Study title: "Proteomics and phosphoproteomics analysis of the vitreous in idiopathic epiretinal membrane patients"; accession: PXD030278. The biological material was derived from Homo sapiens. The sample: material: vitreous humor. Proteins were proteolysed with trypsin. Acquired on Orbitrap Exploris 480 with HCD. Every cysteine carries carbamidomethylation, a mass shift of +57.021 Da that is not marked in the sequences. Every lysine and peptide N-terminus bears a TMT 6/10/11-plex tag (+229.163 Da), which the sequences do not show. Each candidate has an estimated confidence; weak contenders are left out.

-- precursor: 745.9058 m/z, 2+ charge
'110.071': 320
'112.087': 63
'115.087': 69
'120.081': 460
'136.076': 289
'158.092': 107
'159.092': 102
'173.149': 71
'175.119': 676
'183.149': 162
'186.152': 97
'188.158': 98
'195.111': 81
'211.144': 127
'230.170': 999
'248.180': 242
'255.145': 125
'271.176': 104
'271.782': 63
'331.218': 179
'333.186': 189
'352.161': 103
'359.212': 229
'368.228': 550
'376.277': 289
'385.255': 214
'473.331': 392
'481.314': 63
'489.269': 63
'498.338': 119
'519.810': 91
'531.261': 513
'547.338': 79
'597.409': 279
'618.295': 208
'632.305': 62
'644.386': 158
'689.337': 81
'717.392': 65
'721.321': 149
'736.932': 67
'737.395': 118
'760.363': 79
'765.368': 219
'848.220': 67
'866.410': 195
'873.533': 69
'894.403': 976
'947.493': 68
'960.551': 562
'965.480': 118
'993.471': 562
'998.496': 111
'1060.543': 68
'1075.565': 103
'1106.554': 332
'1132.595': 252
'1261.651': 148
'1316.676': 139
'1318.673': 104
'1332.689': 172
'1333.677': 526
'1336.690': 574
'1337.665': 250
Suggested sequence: EGDSFEVLPLR (0.99)
Mods: only the fixed ones; Matched intensity: 61%; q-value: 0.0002; Protein: Opticin (OPTC, Q9UBM4); Protein positions: 37-47; Protein's organism: Homo sapiens; Measured neutral mass: 1489.797 Da
Assignments:
112.09  immonium R-17
120.08  immonium F
158.09  y1-17
175.12  y1
183.15  internal LP-28
211.14  internal LP
230.17  cleaved tag
271.18  y2-17
331.22  a1
359.21  b1
368.23  y3-17
385.26  y3
481.31  y4-17
489.27  internal FEVL
498.34  y4
531.26  b3
597.41  y5
618.30  b4
737.40  parent-17(2+)
765.37  b5
866.41  a6
894.40  b6
960.55  y8
965.48  a7
993.47  b7
1075.57  y9
1106.55  b8
1132.60  y10
1316.68  b10